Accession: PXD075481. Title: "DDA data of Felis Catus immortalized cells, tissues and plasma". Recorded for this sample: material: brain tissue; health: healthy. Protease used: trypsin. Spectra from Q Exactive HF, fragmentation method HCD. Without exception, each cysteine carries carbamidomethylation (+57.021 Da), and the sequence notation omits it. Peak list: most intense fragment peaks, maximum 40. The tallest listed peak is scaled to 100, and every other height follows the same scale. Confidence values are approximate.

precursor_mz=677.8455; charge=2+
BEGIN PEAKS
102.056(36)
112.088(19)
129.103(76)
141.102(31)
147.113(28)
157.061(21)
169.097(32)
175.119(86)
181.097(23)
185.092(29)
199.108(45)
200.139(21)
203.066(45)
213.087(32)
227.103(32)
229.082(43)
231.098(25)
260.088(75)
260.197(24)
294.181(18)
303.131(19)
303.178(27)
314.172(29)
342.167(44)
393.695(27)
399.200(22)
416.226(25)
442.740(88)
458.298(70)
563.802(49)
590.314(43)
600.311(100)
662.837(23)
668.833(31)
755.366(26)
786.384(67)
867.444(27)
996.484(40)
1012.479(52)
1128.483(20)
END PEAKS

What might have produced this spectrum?
[Acetyl]-GEIEQRPSPGSR, very strong

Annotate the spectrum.
102.056 imm E | 112.088 imm R-NH3 | 175.119 y1 | 229.082 b2 | 314.172 a3 | 342.167 b3 | 399.200 y4-NH3 | 416.226 y4 | 442.740 y8++ | 563.802 y10++ | 600.311 y6 | 668.833 parent-H2O++ | 755.366 b6 | 867.444 y8-NH3 | 996.484 y9-NH3

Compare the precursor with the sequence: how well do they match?
The theoretical value, m/z 677.8391, yields a relative error of +9.4 ppm.

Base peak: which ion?
mz=600.311; ion=y6; description=the last 6 residues (PSPGSR), charge 1+

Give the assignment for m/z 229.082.
The ion at m/z 229.082 is b2, corresponding to the first 2 residues (GE), charge 1+.